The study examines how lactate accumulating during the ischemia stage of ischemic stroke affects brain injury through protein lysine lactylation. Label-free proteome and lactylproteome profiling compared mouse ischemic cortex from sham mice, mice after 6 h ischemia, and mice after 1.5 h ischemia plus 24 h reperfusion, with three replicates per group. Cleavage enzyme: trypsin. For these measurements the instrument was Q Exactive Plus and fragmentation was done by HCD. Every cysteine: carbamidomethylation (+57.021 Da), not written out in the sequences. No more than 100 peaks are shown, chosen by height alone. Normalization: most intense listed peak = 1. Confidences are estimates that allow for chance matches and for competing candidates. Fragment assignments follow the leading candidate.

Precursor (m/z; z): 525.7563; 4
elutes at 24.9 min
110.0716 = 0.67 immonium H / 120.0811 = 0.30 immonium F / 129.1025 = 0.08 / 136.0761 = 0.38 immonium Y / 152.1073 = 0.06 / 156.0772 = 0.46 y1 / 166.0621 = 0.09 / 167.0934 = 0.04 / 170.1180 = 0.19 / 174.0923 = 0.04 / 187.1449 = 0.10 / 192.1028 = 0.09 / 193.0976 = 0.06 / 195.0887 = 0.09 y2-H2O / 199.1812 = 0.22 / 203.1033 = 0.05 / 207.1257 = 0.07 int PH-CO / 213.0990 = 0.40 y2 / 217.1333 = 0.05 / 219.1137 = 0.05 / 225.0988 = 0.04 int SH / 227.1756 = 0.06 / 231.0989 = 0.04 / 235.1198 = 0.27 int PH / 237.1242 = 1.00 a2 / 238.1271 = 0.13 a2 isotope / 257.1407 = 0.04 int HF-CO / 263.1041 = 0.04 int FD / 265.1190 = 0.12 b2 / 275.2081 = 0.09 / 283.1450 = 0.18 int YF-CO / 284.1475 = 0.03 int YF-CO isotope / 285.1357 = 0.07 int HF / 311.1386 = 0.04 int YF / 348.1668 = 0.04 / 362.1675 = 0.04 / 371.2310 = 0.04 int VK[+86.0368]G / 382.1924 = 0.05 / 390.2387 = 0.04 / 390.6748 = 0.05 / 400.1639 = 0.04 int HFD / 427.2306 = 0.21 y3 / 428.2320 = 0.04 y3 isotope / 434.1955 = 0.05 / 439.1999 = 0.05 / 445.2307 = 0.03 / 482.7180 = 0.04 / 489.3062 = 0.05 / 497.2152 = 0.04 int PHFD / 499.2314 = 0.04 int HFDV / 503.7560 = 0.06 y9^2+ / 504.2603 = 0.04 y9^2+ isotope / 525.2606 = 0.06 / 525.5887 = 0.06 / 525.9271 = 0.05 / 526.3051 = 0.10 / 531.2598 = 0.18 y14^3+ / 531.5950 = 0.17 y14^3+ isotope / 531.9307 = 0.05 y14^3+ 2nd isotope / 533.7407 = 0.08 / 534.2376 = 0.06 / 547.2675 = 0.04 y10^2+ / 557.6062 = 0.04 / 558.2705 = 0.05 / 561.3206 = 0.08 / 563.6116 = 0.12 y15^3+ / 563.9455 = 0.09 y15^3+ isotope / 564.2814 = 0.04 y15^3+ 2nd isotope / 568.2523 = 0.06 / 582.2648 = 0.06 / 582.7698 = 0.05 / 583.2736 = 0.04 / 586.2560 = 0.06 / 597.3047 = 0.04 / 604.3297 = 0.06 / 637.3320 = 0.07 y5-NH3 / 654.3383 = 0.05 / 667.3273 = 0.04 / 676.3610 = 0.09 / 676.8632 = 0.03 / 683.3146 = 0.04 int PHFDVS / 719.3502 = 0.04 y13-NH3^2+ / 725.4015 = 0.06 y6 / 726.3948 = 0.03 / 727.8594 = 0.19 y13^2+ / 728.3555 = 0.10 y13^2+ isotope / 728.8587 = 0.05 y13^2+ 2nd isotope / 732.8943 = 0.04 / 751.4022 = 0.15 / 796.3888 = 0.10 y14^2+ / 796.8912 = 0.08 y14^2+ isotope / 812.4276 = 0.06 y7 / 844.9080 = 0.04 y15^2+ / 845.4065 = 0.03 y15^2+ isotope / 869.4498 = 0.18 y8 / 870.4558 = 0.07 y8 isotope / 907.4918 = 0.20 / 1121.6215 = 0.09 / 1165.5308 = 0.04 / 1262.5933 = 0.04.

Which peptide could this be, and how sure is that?
1. TYFPHFDVSHGSAQVK[+86.0368]GH	fairly high, 90%

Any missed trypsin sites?
None present.

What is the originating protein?
Hemoglobin subunit alpha (Hba, P01942), residues 42 to 59; the same sequence is also encoded elsewhere (other genes: 7).

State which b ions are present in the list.
b2.

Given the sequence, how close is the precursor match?
Against the calculated m/z of 525.7538, the error is +4.8 ppm.